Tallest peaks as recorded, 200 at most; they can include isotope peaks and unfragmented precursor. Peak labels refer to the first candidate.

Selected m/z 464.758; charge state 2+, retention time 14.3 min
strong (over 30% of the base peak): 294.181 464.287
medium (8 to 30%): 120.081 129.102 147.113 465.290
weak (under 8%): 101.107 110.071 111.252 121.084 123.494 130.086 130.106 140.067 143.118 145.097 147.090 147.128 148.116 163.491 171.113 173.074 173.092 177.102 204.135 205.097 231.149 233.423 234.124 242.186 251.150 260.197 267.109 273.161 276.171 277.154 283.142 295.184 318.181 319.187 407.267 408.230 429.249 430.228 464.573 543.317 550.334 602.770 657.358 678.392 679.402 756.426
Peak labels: y(1) +K at 147.11, y(2) +G at 204.14, y(4) +PE at 430.23, y(5) +I at 543.32, y(6) +N at 657.36, y(7) +V at 756.43, b(2) +TA at 173.09, y(1)-H2O at 129.10, y(1)-NH3 at 130.09, a(2) at 145.10, imm K at 101.11, y(1)-H2O iso1 at 130.11, y(1) iso1 at 148.12
Rank 1: TAVNIPEGK
Chance of being right: 99%
Formula: C40H69N11O14
Calculated mass: 927.5025 Da
Matched intensity: 13%
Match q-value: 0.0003
Protein match: 3-dehydroquinate synthase (aroB, B2URF8)

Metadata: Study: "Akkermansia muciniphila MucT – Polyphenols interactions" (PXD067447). Species of origin: Akkermansia muciniphila ATCC BAA-835. Conditions of this sample: strain: MucT (ATCC BAA-835); material: cells; medium: basal medium; treatment: vehicle control; time: 12 h. Digested with trypsin. Tandem mass spectra were obtained on Orbitrap Exploris 480 by means of HCD fragmentation.